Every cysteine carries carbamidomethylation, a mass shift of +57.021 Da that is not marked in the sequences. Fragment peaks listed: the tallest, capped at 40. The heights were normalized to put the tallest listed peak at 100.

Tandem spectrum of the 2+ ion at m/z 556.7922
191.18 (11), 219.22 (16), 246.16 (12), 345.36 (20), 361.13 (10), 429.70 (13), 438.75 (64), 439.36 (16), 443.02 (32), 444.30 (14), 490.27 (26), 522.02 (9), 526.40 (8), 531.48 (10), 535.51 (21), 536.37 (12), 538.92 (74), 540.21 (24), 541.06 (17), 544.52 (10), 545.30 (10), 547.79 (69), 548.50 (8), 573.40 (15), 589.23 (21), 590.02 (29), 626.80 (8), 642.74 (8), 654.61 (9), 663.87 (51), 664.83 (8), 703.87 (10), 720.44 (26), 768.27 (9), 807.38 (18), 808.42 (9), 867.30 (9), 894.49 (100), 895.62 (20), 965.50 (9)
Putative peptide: FASSFEVVAR
Estimated confidence: firm, 99%
Modified residues: none; Formula: C51H77N13O15; Monoisotopic mass: 1111.5662 Da; Precursor error: +3.3 ppm; Share of listed intensity explained: 51%; Backbone bonds with an ion: 8 of 9; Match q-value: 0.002; Organism: Trypanosoma brucei; Neutral mass: 1111.570 Da
Annotated peaks:
191.18 11 a2
219.22 16 b2
246.16 12 y2
345.36 20 y3
361.13 10 none
429.70 13 none
438.75 64 y8-H2O++
439.36 16 none
443.02 32 none
444.30 14 y4
490.27 26 none
522.02 9 none
526.40 8 none
531.48 10 none
535.51 21 none
536.37 12 none
538.92 74 none
540.21 24 b5
541.06 17 none
544.52 10 none
545.30 10 none
547.79 69 parent-H2O++
548.50 8 none
573.40 15 y5
589.23 21 none
590.02 29 none
626.80 8 none
642.74 8 none
654.61 9 none
663.87 51 none
664.83 8 none
703.87 10 none
720.44 26 y6
768.27 9 b7
807.38 18 y7
808.42 9 y7 isotope
867.30 9 b8
894.49 100 y8
895.62 20 y8 isotope
965.50 9 y9

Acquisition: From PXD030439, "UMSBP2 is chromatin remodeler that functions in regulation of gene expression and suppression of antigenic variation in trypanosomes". organism=Trypanosoma brucei. The sample: material: cell lysate; treatment: affinity pull-down with TbUMSBP2 bait; extract: high-salt eluate, SDS-PAGE gel band, tryptic digest. Protease for the digest: trypsin. Spectra were recorded on LTQ Orbitrap using CID fragmentation. Fragment masses are of low resolution, good to about 0.5 m/z.